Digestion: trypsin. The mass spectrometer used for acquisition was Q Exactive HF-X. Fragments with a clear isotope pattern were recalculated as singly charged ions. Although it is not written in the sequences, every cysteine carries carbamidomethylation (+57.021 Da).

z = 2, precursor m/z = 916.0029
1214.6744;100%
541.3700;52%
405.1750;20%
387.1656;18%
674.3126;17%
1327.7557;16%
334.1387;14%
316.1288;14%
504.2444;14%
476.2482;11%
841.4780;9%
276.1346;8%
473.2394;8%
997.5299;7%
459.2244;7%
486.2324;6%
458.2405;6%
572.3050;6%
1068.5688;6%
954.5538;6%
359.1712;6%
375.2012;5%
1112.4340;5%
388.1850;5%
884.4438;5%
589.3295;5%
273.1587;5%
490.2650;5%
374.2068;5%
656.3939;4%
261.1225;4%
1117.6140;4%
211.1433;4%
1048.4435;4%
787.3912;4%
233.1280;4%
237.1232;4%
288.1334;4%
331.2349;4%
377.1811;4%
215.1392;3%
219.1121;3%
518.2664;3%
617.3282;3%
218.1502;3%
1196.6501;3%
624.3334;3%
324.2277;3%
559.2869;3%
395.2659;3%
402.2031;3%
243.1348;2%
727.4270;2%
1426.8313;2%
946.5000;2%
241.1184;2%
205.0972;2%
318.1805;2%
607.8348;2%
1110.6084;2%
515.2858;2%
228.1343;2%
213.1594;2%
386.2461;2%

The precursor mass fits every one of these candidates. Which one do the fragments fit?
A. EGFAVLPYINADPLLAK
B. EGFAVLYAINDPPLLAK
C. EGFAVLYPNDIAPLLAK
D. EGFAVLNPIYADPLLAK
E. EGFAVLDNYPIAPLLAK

Final answer: A, EGFAVLPYINADPLLAK. Totals of matched b and y ions: 16 for A, 11 for B, 12 for C, 13 for D and 11 for E.

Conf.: 99%
Fragment annotation: internal-GF at 205.0972, internal-LP at 211.1433, internal-VL at 213.1594, y2 at 218.1502, internal-FA at 219.1121, internal-IN at 228.1343, internal-PY-CO at 233.1280, internal-PY at 261.1225, internal-GFA at 276.1346, b3-H2O at 316.1288, internal-FAV at 318.1805, internal-PLL at 324.2277, y3 at 331.2349, b3 at 334.1387, internal-LPY at 374.2068, internal-GFAV at 375.2012, a4 at 377.1811, b4-H2O at 387.1656, internal-PLLA at 395.2659, b4 at 405.1750, a5 at 476.2482, b5-H2O at 486.2324, b5 at 504.2444, y5 at 541.3700, internal-PYINA at 559.2869, a6 at 589.3295, y11²⁺ at 607.8348, b6 at 617.3282, y6 at 656.3939, internal-PYINAD at 674.3126, y7 at 727.4270, y8 at 841.4780, y9 at 954.5538, y10 at 1117.6140, y11-H2O at 1196.6501, y11 at 1214.6744, y12 at 1327.7557, y13 at 1426.8313